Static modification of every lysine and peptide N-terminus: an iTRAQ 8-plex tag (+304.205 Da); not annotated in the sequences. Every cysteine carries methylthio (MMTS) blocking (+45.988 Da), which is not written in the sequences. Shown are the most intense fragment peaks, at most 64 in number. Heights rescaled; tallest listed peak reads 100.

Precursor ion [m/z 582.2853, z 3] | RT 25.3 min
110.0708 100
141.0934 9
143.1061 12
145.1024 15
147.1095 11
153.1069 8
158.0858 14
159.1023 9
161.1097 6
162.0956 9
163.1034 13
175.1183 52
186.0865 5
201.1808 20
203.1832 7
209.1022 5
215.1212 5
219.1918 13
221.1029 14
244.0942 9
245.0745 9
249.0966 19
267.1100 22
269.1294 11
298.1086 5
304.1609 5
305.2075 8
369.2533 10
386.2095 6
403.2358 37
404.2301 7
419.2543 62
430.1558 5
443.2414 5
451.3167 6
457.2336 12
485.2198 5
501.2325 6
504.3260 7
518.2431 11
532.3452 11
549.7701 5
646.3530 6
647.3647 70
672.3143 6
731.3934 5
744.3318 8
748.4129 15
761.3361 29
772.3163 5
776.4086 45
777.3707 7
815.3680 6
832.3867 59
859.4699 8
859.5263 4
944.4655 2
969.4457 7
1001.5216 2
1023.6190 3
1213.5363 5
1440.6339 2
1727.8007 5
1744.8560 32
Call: NIDEHANEDVER
Match confidence: 99%
Not ruled out: none in contention
Elemental formula: C64[13C]7H113N22[15N]O28 | Matched intensity: 65% | Bond coverage: 10 of 11 | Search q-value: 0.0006 | Source protein: Ras-related protein Rab-10 (RAB10, P61026) | Position in protein: 106-117 | Order not fixed by the main ion series: E8-D9
Fragment matches:
110.0708 imm H
175.1183 y1
186.0865 int. AN
209.1022 int. HA
244.0942 int. NE
245.0745 int. DE
249.0966 int. EH-H2O
267.1100 int. EH
304.1609 y2
386.2095 y3-NH3
403.2358 y3
419.2543 b1
430.1558 int. ANED
457.2336 b5^2+
485.2198 y8^2+
501.2325 y4-NH3
532.3452 b2
549.7701 b7^2+
647.3647 b3
748.4129 a4
761.3361 y6
776.4086 b4
815.3680 y7-NH3
832.3867 y7
969.4457 y8

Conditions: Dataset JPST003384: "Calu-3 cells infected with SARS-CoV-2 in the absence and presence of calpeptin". The sample material stems from Homo sapiens. The digestion used trypsin. The mass spectrometer was TripleTOF 5600.